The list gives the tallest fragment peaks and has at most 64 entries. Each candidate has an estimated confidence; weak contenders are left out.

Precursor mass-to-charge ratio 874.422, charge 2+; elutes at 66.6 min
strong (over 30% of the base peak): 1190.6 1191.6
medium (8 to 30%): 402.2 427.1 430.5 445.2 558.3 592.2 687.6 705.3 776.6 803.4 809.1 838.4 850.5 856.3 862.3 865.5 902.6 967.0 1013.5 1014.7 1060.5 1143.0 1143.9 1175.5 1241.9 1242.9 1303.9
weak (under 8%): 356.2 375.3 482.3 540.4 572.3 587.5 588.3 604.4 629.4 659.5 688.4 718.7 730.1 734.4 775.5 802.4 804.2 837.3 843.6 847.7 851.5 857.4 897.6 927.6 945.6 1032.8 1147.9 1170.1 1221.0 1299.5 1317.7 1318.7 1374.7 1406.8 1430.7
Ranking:
  EIMALPDMAALDSGASR | high
PTMs: none
Theoretical neutral mass: 1746.8281 Da
Measured neutral mass: 1746.829 Da
Order not shown by the fragments: E1-M3, P6-A9, D12-R17
Labelled peaks:
ion	m/z
y6	592.2
y7	705.3
y8	776.6
y12	1190.6
y13	1303.9
y14	1374.7
b4	445.2
b5	558.3
b3-H2O	356.2
b4-H2O	427.1
b5-H2O	540.4
precursor-H2O++	865.5
y12 iso1	1191.6

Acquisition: The sample analysed here came from Cutibacterium granulosum DSM 20700. Proteins were subjected to digestion with trypsin. Acquisition details: instrument Orbitrap Fusion Lumos, fragmentation CID. Fragment tolerance: 0.5 m/z.